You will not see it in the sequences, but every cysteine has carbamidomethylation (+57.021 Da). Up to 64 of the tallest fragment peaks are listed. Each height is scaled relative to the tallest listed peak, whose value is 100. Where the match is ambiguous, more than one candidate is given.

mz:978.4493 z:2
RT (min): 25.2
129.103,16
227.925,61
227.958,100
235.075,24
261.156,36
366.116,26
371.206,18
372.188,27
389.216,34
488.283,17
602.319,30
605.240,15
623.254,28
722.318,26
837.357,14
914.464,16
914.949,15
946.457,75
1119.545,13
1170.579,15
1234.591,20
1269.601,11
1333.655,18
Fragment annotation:
129.103 → y1-H2O
235.075 → b2
261.156 → y2
366.116 → b3
371.206 → y3-H2O
372.188 → y3-NH3
389.216 → y3
488.283 → y4
602.319 → y5
605.240 → b5-H2O
623.254 → b5
722.318 → b6
837.357 → b7
1119.545 → y9
1170.579 → y10-CH4SO
1234.591 → y10
1333.655 → y11
Ranked matches:
- M(ox)SMKEVDEQM(ox)LNVQNK: 80%
- MSM(ox)KEVDEQM(ox)LNVQNK: 20%
The fragments leave the site open.

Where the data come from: The study's record names Mus musculus and Heterocephalus glaber. Experimental condition: extract: in-gel tryptic digest. Proteolysis: trypsin. The spectra come from Orbitrap Exploris 480, and fragmentation was by HCD.